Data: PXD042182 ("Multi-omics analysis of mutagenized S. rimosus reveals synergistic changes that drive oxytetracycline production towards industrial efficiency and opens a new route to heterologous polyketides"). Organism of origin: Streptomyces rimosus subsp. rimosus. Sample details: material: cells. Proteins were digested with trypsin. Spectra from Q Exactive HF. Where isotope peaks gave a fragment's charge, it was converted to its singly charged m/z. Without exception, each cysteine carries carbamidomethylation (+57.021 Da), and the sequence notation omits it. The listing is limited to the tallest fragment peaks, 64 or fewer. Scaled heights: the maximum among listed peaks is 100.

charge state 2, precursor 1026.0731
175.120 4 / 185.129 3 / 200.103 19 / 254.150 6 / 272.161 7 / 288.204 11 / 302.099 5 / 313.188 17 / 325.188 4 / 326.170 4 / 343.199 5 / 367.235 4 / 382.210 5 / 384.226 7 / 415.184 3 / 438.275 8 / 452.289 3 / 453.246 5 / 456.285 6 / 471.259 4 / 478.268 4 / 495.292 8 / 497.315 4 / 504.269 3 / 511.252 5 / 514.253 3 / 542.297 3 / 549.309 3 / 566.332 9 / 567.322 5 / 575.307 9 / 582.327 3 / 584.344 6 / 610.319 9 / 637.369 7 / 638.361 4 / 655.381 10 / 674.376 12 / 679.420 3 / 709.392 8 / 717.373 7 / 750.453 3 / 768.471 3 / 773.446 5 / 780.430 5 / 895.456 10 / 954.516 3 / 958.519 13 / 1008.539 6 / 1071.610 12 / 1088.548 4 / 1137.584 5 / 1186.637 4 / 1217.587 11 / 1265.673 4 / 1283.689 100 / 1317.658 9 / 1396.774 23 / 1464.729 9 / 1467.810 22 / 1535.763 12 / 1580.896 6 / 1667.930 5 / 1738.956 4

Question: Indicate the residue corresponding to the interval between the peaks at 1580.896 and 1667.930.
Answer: The two peaks differ by 87.034; this matches serine (S), residue mass 87.032.

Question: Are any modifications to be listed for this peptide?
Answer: No, there is none to report.

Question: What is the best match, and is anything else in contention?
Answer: AQLASLALPDIGQVVADLEK
Estimated probability: 99%

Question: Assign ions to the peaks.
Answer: 185.129 is internal LA, 200.103 is b2, 254.150 is internal LAS-H2O, 272.161 is internal LAS, 313.188 is b3, 326.170 is internal LPD, 343.199 is internal ASLA, 384.226 is b4, 453.246 is b5-H2O, 471.259 is b5, 504.269 is y4, 511.252 is internal PDIGQ, 566.332 is b6-H2O, 567.322 is b6-NH3, 575.307 is y5, 584.344 is b6, 610.319 is internal PDIGQV, 637.369 is b7-H2O, 655.381 is b7, 674.376 is y6, 750.453 is b8-H2O, 768.471 is b8, 773.446 is y7, 958.519 is y9, 1071.610 is y10, 1186.637 is y11, 1265.673 is y12-H2O, 1283.689 is y12, 1396.774 is y13, 1467.810 is y14, 1580.896 is y15, 1667.930 is y16, 1738.956 is y17

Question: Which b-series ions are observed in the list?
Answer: b2, b3, b4, b5, b6, b7 and b8.

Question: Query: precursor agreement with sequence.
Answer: m/z calculated: 1026.0728. Resulting error: +0.3 ppm.

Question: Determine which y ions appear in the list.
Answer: y4, y5, y6, y7, y9, y10, y11, y12, y13, y14, y15, y16 and y17.

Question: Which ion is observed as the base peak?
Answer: m/z 1283.689: y12, the last 12 residues (PDIGQVVADLEK), charge 1+.